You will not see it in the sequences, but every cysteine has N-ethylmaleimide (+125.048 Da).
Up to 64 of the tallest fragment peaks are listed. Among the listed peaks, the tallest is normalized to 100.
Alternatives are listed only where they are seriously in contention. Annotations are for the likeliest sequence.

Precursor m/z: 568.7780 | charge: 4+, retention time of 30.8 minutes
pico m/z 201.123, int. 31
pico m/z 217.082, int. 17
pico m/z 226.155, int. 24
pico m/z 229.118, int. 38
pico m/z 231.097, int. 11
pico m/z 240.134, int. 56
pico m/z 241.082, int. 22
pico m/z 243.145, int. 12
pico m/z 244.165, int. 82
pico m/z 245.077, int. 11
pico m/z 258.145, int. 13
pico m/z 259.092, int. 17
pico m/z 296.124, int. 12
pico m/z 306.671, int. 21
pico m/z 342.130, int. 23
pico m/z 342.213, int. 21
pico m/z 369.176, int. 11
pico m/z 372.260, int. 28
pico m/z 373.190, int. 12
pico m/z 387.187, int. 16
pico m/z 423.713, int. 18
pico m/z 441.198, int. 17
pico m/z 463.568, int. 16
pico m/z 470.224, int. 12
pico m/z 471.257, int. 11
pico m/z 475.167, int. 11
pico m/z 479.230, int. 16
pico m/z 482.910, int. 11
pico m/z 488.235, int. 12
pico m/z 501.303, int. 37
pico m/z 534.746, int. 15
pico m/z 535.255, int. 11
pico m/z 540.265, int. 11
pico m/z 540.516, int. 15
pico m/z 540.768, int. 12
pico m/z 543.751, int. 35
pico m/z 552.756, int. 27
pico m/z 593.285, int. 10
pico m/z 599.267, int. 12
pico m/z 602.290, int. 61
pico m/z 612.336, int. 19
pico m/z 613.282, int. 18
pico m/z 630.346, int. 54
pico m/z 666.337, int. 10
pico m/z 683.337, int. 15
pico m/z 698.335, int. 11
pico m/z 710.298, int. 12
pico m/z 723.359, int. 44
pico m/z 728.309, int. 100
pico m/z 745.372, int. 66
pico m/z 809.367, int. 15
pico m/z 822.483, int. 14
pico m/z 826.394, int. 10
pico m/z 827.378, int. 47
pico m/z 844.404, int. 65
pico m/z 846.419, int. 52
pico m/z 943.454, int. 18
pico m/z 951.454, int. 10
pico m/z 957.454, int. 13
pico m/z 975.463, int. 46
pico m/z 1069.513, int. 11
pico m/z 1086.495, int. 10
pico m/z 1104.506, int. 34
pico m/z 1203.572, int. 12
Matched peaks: int. VE-CO 201.123 | int. TD 217.082 | y2-H2O 226.155 | int. VE 229.118 | a2 231.097 | int. EK-H2O 240.134 | b2-H2O 241.082 | y2 244.165 | int. ED 245.077 | int. EK 258.145 | b2 259.092 | y5-H2O++ 306.671 | int. PED 342.130 | int. VK(+114.04) 342.213 | b3-H2O 369.176 | y3 372.260 | y6++ 373.190 | b3 387.187 | y7++ 423.713 | int. PEDV 441.198 | int. KPED 470.224 | int. K(+114.04)VE 471.257 | int. EETD 475.167 | y8-H2O++ 479.230 | y8++ 488.235 | y4 501.303 | y9-H2O++ 543.751 | y9++ 552.756 | y10-H2O++ 593.285 | y10++ 602.290 | y5-H2O 612.336 | b5 613.282 | y5 630.346 | int. PEDVK(+114.04) 683.337 | b6-H2O 710.298 | y11++ 723.359 | b6 728.309 | y6 745.372 | b7-H2O 809.367 | b7 827.378 | y7 846.419 | y15++ 943.454 | y8-H2O 957.454 | y8 975.463 | b8 1069.513 | y9-H2O 1086.495 | y9 1104.506 | y10 1203.572
Best candidate: (+42.01)-SEKPEDVK(+114.04)VEETDEEKPK (confidence 0.99)
Molecular formula: C95H154N24O40
Monoisotopic mass: 2271.0754 Da
Matched intensity: 84%
Cleavages seen: 14 of 17
Species: Caenorhabditis elegans
Observed mass: 2271.083 Da

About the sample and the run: Species sampled: Caenorhabditis elegans. Sample conditions: material: whole worms; genotype: wild type; time: day 5 of adulthood; extract: diGly (K-ε-GG) peptide enrichment; treatment: rpn-6 RNAi. Digestion protease: trypsin. Instrument used: Q Exactive HF. Fragmentation used: HCD.